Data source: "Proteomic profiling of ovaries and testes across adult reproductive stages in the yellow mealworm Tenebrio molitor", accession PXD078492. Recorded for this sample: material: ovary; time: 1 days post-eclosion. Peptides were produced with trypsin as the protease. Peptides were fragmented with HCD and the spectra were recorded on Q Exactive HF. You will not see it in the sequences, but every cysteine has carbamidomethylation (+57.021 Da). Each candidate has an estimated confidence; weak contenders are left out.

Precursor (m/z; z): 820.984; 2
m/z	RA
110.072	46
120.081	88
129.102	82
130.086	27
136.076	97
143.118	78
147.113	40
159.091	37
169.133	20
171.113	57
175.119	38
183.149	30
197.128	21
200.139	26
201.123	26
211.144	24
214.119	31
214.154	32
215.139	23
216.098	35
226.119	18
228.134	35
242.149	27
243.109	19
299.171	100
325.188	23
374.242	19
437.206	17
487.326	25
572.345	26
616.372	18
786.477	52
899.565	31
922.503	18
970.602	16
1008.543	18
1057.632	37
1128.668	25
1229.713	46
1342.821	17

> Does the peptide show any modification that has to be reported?
None.

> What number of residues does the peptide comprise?
Length: 16 residues.

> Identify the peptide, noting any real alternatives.
AVQITASAIGLELNLK
Confidence: confident, 99%

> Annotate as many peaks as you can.
* 299.17 = b3
* 129.10 = y1-H2O
* 143.12 = a2
* 171.11 = b2
* 786.48 = y7
* 1229.71 = y12
* 147.11 = y1
* 1057.63 = y10
* 228.13 = VQ internal
* 214.15 = QI-CO internal
* 899.57 = y8
* 130.09 = y1-NH3
* 242.15 = QI internal
* 200.14 = VQ-CO internal
* 1128.67 = y11
* 487.33 = y4
* 215.14 = IT internal
* 197.13 = IT-H2O internal
* 374.24 = y3
* 616.37 = y5
* 1342.82 = y13
* 970.60 = y9

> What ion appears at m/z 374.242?
It is y3 at m/z 374.242: the last 3 residues (NLK), charge 1+.